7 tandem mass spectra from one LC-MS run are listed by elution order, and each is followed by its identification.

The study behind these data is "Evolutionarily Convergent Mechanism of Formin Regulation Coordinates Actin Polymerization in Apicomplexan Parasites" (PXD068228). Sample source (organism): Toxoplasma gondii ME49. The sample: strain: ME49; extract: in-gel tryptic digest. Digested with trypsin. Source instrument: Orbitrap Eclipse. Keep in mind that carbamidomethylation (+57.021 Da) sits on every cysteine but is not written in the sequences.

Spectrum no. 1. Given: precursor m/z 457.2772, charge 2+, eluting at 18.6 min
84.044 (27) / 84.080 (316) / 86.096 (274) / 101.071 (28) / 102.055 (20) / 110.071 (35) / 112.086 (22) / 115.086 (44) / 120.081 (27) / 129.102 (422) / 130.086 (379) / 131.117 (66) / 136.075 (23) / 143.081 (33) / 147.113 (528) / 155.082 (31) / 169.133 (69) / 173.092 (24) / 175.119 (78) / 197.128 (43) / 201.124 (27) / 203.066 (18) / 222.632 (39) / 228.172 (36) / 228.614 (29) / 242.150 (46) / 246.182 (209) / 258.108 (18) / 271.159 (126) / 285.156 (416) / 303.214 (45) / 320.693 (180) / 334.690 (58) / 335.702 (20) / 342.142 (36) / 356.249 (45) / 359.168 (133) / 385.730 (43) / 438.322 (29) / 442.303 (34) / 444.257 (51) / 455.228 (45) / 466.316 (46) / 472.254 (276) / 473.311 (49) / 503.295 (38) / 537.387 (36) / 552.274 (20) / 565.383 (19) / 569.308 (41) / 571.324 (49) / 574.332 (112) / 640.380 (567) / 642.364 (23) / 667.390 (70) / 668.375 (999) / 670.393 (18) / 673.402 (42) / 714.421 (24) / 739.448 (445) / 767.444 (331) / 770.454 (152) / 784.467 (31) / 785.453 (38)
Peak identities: y1 +K 147.113, y2 +V 246.182, y4 +PV 442.303, y6^2 +RL 356.249, b2 +SD 203.066, b3 +R 359.168, b4 +L 472.254, b5 +P 569.308, b5^2 285.156, b6 +V 668.375, b6^2 334.690, b7 +V 767.444, y1-18 129.102, y1-17 130.086, y2-18 228.172, b3-17 342.142, b4-17 455.228, b5-17 552.274, a4 444.257, a6 640.380, a7 739.448, int PV-28 169.133, int PV 197.128, int RLPV 466.316, immonium K-17 84.080, immonium L/I 86.096, immonium R-17 112.086
ID: SDRLPVVK
Confidence: 99%
Next best: none found

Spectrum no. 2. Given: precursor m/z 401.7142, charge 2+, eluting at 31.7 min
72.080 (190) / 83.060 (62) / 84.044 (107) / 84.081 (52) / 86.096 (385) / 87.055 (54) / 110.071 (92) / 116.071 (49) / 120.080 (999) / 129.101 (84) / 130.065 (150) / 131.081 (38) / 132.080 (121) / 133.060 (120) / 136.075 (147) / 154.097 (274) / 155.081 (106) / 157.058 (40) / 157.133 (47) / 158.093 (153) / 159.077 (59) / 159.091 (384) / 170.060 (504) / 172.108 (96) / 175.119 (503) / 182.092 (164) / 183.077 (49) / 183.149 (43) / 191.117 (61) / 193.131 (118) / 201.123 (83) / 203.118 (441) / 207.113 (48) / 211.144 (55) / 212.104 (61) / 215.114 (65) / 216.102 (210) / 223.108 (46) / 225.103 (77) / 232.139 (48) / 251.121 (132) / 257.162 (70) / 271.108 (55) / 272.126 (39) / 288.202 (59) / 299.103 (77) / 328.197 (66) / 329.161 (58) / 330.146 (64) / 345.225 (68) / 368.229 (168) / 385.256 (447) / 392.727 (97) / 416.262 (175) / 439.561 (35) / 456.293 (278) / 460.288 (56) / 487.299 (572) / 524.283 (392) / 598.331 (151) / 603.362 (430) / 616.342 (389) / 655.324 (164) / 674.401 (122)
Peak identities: y1 +R 175.119, y2 +G 232.139, y3 +L 345.225, y4 +A 416.262, y5 +A 487.299, y6 +E 616.342, y1-17 158.093, y2-17 215.114, y3-17 328.197, y6-18 598.331, int EAA 272.126, immonium E-18 84.044, immonium L/I 86.096, immonium W 159.091
ID: WEAALGR
Confidence: 99%
Next best: none found
Likely co-fragmented peptide: QAFAPLR/2 at m/z 401.73, with y2 288.202, y3 385.256, y4 456.293, y5 603.362, y6 674.401

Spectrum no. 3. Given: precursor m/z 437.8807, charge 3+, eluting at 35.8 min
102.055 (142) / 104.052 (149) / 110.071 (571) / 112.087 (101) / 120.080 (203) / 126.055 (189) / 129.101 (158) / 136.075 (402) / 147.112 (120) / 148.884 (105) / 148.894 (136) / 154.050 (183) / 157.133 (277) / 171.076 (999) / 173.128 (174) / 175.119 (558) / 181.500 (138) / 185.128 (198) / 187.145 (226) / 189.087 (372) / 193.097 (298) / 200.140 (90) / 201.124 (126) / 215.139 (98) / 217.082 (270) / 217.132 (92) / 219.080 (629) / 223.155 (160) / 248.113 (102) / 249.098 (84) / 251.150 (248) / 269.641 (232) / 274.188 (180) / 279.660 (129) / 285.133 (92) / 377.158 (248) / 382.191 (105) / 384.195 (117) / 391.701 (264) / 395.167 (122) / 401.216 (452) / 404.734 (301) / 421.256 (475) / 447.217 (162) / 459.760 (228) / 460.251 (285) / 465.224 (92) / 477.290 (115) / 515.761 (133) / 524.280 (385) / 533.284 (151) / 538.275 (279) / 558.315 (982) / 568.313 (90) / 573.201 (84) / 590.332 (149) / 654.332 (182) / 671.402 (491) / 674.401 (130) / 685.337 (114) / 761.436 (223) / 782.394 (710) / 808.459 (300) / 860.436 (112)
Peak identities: y1 +R 175.119, y2 +V 274.188, y3 +F 421.256, y4 +H 558.315, y4^2 279.660, y5 +L 671.402, y6 +H 808.459, y6^2 404.734, y8^2 +EQ 533.284, y7-17^2 460.251, y8-18^2 524.280, a2 219.080, int EQH-18 377.158, int EQH 395.167, immonium E 102.055, immonium M 104.052, immonium H 110.071, immonium R-17 112.087, immonium F 120.080
ID: DMEQHLHFVR
Confidence: 99%
Next best: none found

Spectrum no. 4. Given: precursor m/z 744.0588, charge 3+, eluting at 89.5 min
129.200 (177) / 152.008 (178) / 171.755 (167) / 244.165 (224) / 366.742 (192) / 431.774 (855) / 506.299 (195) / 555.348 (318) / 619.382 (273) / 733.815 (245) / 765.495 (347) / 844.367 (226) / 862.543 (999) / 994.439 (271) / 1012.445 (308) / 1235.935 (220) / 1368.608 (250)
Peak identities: y2 +PK 244.165, y5 +PTI 555.348, y7 +PL 765.495, y8 +P 862.543, y8^2 431.774, b7 844.367, b9 +PA 1012.445, b13 1368.608, b9-18 994.439, int PPLPT 506.299, int PPLPTI 619.382
ID: EAEMVHFPAVEGAPPLPTIPK
Confidence: 90%
Next best: none found

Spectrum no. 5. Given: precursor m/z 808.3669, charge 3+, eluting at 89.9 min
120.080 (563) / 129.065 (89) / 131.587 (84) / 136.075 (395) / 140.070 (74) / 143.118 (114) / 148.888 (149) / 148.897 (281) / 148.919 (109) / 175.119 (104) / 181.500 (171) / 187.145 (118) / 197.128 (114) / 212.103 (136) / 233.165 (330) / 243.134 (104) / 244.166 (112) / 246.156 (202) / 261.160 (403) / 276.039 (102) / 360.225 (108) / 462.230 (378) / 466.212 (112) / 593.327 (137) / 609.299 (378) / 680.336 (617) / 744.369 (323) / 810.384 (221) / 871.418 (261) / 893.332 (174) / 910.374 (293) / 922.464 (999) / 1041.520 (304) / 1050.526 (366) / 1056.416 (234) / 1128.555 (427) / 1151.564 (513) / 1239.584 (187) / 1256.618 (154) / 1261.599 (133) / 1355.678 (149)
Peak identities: y1 +R 175.119, y2 +A 246.156, y4 +SE 462.230, y5 +F 609.299, y6 +A 680.336, y8 +LE 922.464, y9 +Q 1050.526, y10 +T 1151.564, b4 466.212, b9 910.374, b10-17 1056.416, int GA 129.065, int LE 243.134, immonium F 120.080, immonium Y 136.075
ID: FGFNSNGADYAQTQLEAFSEAR
Confidence: 90%
Next best: none found

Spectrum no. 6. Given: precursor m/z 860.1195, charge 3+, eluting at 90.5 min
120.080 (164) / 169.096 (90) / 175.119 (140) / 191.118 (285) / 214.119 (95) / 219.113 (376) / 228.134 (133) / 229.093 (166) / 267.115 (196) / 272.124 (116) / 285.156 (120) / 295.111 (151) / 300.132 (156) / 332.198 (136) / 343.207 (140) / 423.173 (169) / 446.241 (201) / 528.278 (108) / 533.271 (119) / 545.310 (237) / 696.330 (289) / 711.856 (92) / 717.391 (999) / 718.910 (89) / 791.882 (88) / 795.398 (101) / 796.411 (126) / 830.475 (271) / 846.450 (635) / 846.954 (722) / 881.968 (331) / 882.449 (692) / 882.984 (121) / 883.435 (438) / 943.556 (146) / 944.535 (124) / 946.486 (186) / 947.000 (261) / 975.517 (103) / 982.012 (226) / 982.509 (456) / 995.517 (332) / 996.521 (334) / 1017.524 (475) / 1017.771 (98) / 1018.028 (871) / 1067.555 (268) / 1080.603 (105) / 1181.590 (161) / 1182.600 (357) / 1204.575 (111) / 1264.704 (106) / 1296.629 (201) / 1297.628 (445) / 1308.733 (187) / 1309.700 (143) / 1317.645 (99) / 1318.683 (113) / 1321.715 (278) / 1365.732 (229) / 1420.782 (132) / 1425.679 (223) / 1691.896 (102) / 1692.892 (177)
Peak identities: y1 +R 175.119, y7 717.391, y8 +I 830.475, y9 +L 943.556, y10 +H 1080.603, y12 +PM 1308.733, y13 +G 1365.732, y17 1691.896, y17^2 846.450, y18^2 +A 881.968, y19^2 +E 946.486, y20^2 +A 982.012, y21^2 +A 1017.524, b2 +AF 219.113, b3 +L 332.198, b4 +N 446.241, b5 +V 545.310, b5-17 528.278, a2 191.118, int AAE 272.124, int NVA 285.156, immonium F 120.080, y17^2 isotope 846.954, y20^2 isotope 982.509, y21^2 isotope 1018.028, y17 isotope 1692.892
ID: AFLNVAAEAPASAGPMHLIPGTSSLR
Confidence: 99%
Next best: none found
Likely co-fragmented peptide: M(ox)FQDWLSVYATADR/2 at m/z 859.89, with b2 295.111, b3 423.173, y5 533.271, y6 696.330, y7 795.398, y9 995.517, y10 1181.590, y11 1296.629

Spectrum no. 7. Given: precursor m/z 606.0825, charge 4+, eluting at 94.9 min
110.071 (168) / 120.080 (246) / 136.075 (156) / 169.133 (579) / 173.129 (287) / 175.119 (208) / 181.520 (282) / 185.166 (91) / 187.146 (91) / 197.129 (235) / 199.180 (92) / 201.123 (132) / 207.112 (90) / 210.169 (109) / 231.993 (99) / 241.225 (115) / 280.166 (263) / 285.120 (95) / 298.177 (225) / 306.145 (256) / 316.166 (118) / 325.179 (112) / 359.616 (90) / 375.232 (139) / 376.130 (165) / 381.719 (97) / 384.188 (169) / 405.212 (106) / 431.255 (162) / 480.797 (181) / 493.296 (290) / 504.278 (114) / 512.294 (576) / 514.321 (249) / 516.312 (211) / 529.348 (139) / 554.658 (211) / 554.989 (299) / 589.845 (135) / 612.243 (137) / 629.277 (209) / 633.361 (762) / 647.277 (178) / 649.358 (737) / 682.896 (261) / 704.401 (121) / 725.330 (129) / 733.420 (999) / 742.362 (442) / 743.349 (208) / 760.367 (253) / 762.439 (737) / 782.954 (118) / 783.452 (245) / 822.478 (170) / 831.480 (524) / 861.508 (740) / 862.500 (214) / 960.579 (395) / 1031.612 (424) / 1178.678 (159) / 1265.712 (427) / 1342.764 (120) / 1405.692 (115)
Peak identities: y1 +R 175.119, y3 +VT 375.232, y4 +H 512.294, y5 +H 649.358, y5^2 325.179, y6 +L 762.439, y6^2 381.719, y7 +V 861.508, y7^2 431.255, y8 +V 960.579, y8^2 480.797, y9 +A 1031.612, y9^2 516.312, y10 +F 1178.678, y10^2 589.845, y11 +S 1265.712, y11^2 633.361, y12^2 +V 682.896, y13^2 +T 733.420, y14^2 +V 782.954, y15^2 +P 831.480, y15^3 554.658, b3 +TNC 376.130, b6 +VAT 647.277, b7 +L 760.367, y15-18^2 822.478, b6-18 629.277, b7-18 742.362, b7-17 743.349, int PV-28 169.133, int VT-28 173.129, int PV 197.129, int VT 201.123, int PVT-18 280.166, int PVT 298.177, int SFA 306.145, int VSFA 405.212, immonium H 110.071, immonium F 120.080, y15^3 isotope 554.989
ID: TNCVATLPVTVSFAVVLHHVTR
Confidence: 99%
Next best: none found